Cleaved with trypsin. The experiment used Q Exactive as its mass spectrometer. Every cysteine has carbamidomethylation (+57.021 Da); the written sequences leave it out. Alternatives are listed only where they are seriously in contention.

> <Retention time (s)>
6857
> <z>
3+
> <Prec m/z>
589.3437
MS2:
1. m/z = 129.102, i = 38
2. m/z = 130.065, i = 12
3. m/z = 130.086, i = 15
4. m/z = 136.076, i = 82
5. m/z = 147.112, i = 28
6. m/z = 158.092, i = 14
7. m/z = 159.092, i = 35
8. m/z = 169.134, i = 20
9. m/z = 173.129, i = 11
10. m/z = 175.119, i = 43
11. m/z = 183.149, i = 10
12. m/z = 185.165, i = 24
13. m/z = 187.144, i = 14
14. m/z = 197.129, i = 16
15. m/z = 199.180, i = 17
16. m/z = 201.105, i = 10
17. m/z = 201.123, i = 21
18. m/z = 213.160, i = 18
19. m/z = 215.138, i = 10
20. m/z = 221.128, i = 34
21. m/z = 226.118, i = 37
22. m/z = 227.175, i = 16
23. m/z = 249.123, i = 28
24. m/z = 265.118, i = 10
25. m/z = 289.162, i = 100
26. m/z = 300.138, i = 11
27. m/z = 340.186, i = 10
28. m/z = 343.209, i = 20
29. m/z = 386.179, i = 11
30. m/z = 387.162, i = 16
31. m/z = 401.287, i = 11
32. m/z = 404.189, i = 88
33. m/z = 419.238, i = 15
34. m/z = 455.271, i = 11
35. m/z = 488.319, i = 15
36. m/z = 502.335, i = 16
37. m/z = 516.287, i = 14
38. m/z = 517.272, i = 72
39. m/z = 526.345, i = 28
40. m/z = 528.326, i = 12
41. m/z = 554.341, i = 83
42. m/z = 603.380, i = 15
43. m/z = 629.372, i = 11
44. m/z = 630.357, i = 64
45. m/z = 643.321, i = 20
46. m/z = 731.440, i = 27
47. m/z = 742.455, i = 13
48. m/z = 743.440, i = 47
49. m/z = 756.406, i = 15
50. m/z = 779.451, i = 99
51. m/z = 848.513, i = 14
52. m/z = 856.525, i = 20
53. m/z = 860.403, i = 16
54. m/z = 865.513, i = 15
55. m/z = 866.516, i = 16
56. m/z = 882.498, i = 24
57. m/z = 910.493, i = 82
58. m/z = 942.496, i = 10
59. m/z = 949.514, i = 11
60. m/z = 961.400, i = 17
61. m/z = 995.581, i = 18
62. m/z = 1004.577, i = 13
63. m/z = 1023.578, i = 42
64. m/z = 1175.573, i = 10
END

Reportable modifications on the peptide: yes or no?
Yes. The peptide carries the following: deamidation on N13.

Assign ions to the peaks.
[(175.119, "y1"), (289.162, "y3"), (404.189, "y4"), (517.272, "y5"), (630.357, "y6"), (743.440, "y7"), (856.525, "y8"), (455.271, "b4"), (554.341, "b5"), (779.451, "b7"), (910.493, "b8"), (1023.578, "b9"), (158.092, "y1-NH3"), (386.179, "y4-H2O"), (387.162, "y4-NH3"), (526.345, "a5"), (882.498, "a8"), (995.581, "a9"), (169.134, "internal VP-CO"), (197.129, "internal VP"), (199.180, "internal LI-CO"), (226.118, "internal PQ"), (227.175, "internal LI")]

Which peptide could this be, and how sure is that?
#1 RLQGVPQMLILLN(deam)GGR (0.99)